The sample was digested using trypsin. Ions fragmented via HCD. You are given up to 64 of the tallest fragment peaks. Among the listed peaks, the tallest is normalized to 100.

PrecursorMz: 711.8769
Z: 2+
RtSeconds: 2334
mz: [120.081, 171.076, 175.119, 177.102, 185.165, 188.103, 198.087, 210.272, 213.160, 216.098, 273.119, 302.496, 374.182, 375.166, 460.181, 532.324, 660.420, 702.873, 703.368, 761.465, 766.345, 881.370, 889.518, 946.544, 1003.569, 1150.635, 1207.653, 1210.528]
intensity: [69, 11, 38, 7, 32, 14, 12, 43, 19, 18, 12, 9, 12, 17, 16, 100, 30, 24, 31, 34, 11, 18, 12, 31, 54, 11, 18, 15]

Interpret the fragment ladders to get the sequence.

Taking the precursor at m/z 711.8769 with its charge of 2+, we get a neutral mass of 1421.739 Da.

With water plus a proton (19.018) as the starting point, the y ladder from the C-terminus reads:
y1 175.119: +156.101 = R
y(n) 532.324: +357.205 = an unassigned stretch
y(n) 660.420: +128.096 = K
y(n) 761.465: +101.045 = T
y(n) 889.518: +128.053 = Q
y(n) 946.544: +57.026 = G
y(n) 1003.569: +57.025 = G
y(n) 1150.635: +147.066 = F
y(n) 1207.653: +57.018 = G
From the final y ion to the full peptide (MH+): 215.09 = a gap, perhaps N + T, or Q + S

The b ladder begins at 1.007 (a proton) and is read from the N-terminus:
b2 216.098: +215.091 = a gap, perhaps N + T, or Q + S
b3 273.119: +57.021 = G

Combined: (215.091 Da)GFGGQTK(357.205 Da)R. These steps give only the mass of each gap.

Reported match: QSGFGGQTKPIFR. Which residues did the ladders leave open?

215.091 Da is QS, whose residues add up to 215.091.
357.205 Da is PIF, whose residues add up to 357.205.
The whole peptide comes to 1421.742 Da, against 1421.739 measured.

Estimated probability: 99%
Peaks accounted for:
175.12  y1 +R
532.32  y4 +PIF
660.42  y5 +K
761.47  y6 +T
889.52  y7 +Q
946.54  y8 +G
1003.57  y9 +G
1150.64  y10 +F
1207.65  y11 +G
216.10  b2 +QS
273.12  b3 +G
198.09  b2-18
460.18  b5-17
188.10  a2
702.87  parent-18^2
703.37  parent-17^2
120.08  imm(F)